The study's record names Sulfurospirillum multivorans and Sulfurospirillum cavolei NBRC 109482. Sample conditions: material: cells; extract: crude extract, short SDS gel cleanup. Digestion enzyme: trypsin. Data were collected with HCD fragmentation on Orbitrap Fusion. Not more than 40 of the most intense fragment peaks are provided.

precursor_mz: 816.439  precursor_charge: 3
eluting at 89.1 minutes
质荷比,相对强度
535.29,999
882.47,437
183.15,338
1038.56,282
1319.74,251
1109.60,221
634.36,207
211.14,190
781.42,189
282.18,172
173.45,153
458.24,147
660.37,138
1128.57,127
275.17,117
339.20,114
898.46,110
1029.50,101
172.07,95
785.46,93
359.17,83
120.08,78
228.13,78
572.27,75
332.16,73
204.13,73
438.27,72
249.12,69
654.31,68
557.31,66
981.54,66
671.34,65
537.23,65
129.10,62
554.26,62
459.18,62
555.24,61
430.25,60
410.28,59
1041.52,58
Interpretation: GNADTIVGGIMVPIAGVTFVPYAGK
Est. probability: 99%
Not ruled out: none
Theoretical neutral mass: 2446.2930 Da; Explained intensity: 88%; Bonds covered: 16 of 24; Protein match: Porin (SMUL_3013, A0AA86DZD5); Position in protein: 320-344; Order taken from the database: G1-N2, A3-T5, G8-I10, P13-I14, P21-Y22, G24-K25
What each peak is: 120.08: imm(F) | 129.10: y(1)-H2O | 172.07: b(2) | 183.15: int(PI-CO) | 204.13: y(2) | 211.14: int(PI) | 228.13: int(GGI) | 249.12: int(TF) | 275.17: y(3) | 282.18: int(PIA) | 332.16: int(PYA) | 339.20: int(PIAG) | 359.17: int(GGIM) | 438.27: int(PIAGV) | 459.18: b(5) | 535.29: y(5) | 554.26: b(6)-H2O | 555.24: b(6)-NH3 | 572.27: b(6) | 634.36: y(6) | 654.31: b(7)-NH3 | 660.37: y(13)²⁺ | 671.34: b(7) | 781.42: y(7) | 882.47: y(8) | 898.46: b(10) | 981.54: y(9) | 1029.50: b(11) | 1038.56: y(10) | 1109.60: y(11) | 1128.57: b(12) | 1319.74: y(13)